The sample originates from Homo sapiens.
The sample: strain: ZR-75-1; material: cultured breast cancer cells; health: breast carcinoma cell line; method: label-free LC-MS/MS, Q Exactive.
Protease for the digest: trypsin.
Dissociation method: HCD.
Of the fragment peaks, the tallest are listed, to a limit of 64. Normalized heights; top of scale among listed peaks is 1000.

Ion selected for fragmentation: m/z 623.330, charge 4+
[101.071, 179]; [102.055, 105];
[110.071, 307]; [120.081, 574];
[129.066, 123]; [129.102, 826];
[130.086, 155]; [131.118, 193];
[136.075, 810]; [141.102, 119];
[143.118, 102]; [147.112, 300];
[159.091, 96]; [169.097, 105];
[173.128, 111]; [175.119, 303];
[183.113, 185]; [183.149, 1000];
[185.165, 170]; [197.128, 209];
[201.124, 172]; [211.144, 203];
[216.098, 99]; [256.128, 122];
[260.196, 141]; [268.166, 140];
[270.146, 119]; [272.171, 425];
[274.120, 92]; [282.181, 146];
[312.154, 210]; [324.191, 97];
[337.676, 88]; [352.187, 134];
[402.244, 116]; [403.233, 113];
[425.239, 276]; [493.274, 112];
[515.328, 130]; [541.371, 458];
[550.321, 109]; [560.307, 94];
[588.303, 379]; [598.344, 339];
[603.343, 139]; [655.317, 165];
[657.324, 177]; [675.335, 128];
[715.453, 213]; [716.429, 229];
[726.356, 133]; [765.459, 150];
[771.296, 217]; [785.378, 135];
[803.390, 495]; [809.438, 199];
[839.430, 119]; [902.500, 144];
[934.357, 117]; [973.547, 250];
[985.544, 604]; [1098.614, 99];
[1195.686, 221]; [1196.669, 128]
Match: [+42.0106]-M[+15.9949]LDLYSQISSVPIGYSHPALLK
Match confidence: 0.90
PTMs: acetylation on the N-terminus and oxidation on M1
Calculated mass: 2489.2876 Da
Bonds covered: 6 of 21
Source protein: 4-aminobutyrate aminotransferase, mitochondrial (ABAT, P80404)
Protein positions: 93-114
Protein's organism: Homo sapiens
Measured neutral mass: 2489.291 Da
Fragment matches:
| m/z | ion |
|---|---|
| 147.112 | y1 |
| 260.196 | y2 |
| 541.371 | y5 |
| 765.459 | y7 |
| 985.544 | y9 |
| 493.274 | y9++ |
| 1195.686 | y11 |
| 598.344 | y11++ |
| 129.102 | y1-H2O |
| 130.086 | y1-NH3 |
| 268.166 | internal-PIG |
| 282.181 | internal-PAL |
| 655.317 | internal-PIGYSH |
| 101.071 | imm. Q |
| 110.071 | imm. H |
| 136.075 | imm. Y |